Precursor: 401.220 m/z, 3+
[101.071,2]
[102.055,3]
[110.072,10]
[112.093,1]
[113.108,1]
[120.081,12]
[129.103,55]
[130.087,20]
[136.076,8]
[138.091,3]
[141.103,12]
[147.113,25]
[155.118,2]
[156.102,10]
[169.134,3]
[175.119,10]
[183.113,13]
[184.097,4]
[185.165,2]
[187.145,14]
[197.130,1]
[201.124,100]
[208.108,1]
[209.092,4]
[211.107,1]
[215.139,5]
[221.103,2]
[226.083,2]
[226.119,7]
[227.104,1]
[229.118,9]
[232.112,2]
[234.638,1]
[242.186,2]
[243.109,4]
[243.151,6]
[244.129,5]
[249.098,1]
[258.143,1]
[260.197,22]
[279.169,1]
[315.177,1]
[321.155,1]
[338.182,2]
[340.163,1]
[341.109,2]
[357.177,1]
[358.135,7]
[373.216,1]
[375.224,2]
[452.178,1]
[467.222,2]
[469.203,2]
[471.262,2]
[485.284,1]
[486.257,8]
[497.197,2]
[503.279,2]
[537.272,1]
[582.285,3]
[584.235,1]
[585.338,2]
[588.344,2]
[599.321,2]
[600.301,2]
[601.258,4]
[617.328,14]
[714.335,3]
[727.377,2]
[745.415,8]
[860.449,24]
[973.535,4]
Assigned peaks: Imm-Q at 101.071, y1-18 at 129.103, y1-17 at 130.087, y1 at 147.113, a2 at 201.124, b2-18 at 211.107, b2 at 229.118, y2-18 at 242.186, int. NQ at 243.109, int. DK at 244.129, y2 at 260.197, int. QDL at 357.177, int. NQD at 358.135, y6^2 at 373.216, y3 at 375.224, y4-17 at 486.257, y4 at 503.279, y5-18 at 599.321, y5-17 at 600.301, y5 at 617.328, y6 at 745.415, y7 at 860.449, y8 at 973.535
Top candidate: DLIDKNQDLK (0.99)
Chemical formula: C51H88N14O19
Explained intensity: 64%
Cleavages seen: 8 of 9
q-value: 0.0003
Precursor neutral mass: 1200.638 Da

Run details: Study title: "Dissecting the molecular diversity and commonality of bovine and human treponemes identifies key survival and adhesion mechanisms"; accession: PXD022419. Protease used: trypsin. The mass spectrometer was Q Exactive.